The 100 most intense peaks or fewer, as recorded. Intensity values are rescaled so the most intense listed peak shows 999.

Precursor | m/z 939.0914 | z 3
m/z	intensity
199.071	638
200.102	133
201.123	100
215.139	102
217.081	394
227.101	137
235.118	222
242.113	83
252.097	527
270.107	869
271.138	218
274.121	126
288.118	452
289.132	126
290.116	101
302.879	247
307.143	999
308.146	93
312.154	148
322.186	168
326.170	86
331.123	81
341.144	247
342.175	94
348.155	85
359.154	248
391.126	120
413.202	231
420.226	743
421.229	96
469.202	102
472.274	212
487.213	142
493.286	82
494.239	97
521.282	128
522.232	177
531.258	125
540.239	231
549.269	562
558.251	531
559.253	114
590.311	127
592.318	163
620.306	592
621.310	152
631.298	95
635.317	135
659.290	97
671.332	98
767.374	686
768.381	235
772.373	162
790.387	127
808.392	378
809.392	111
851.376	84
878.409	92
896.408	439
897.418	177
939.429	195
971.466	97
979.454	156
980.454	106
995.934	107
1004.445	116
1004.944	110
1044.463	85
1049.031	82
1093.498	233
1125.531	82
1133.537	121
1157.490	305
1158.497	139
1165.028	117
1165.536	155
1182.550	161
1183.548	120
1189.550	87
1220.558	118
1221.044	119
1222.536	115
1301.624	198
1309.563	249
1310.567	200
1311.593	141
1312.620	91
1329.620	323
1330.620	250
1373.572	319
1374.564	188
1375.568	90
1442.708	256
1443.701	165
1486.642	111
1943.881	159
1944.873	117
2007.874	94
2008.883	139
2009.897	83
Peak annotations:
307.14 y2 +C[+57.0215]K
420.23 y3 +L
549.27 y4 +E
620.31 y5 +A
767.37 y6 +F
896.41 y7 +E
522.23 y8^2+ +M[+15.9949]
1157.49 y9 +N
1373.57 y11 +SE
1486.64 y12 +L
2007.87 y17
1004.45 y17^2+
1165.03 y20^2+ +AIH
217.08 b2 +[+42.0106]-SS
288.12 b3 +A
359.15 b4 +A
487.21 b5 +Q
558.25 b6 +A
671.33 b7 +I
808.39 b8 +H
1125.53 b11 +PGY
1182.55 b12 +G
1329.62 b13 +F
1442.71 b14 +L
289.13 y2-H2O
290.12 y2-NH3
531.26 y4-H2O
878.41 y7-H2O
979.45 y8-CH4SO
1093.50 y9-CH4SO
1222.54 y10-CH4SO
1309.56 y11-CH4SO
1943.88 y17-CH4SO
995.93 y17-NH3^2+
1220.56 y21-NH3^2+
199.07 b2-H2O
270.11 b3-H2O
341.14 b4-H2O
469.20 b5-H2O
540.24 b6-H2O
790.39 b8-H2O
1301.62 a13
200.10 int. AQ
201.12 int. LS
235.12 int. HP
271.14 int. AAQ
274.12 int. LC[+57.0215]
322.19 int. AIH
331.12 int. SEN
342.18 int. AAQA
348.16 int. EFA
391.13 int. ENM[+15.9949]
635.32 int. PGYGFL
308.15 y2 iso1
421.23 y3 iso1
559.25 b6 iso1
621.31 y5 iso1
768.38 y6 iso1
809.39 b8 iso1
897.42 y7 iso1
980.45 y8-CH4SO iso1
1004.94 y17^2+ iso1
1158.50 y9 iso1
1165.54 y20^2+ iso1
1183.55 b12 iso1
1310.57 y11-CH4SO iso1
1330.62 b13 iso1
1374.56 y11 iso1
1375.57 y11 iso2
1443.70 b14 iso1
1944.87 y17-CH4SO iso1
2008.88 y17 iso1
2009.90 y17 iso2
Candidate sequences: {"[+42.0106]-SSAAQAIHPGYGFLSENM[+15.9949]EFAELC[+57.0215]K": 0.85}
Theoretical neutral mass: 2814.2629 Da | Error: -3.7 ppm | Share of listed intensity explained: 81% | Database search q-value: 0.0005 | Neutral mass: 2814.252 Da

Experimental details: Species sampled: Mus musculus. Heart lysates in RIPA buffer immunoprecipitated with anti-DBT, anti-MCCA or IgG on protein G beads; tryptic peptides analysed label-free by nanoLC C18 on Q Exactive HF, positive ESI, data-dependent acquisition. Sample conditions: treatment: anti-MCCA antibody pull-down. Digestion of the proteins employed trypsin. Acquired with HCD fragmentation.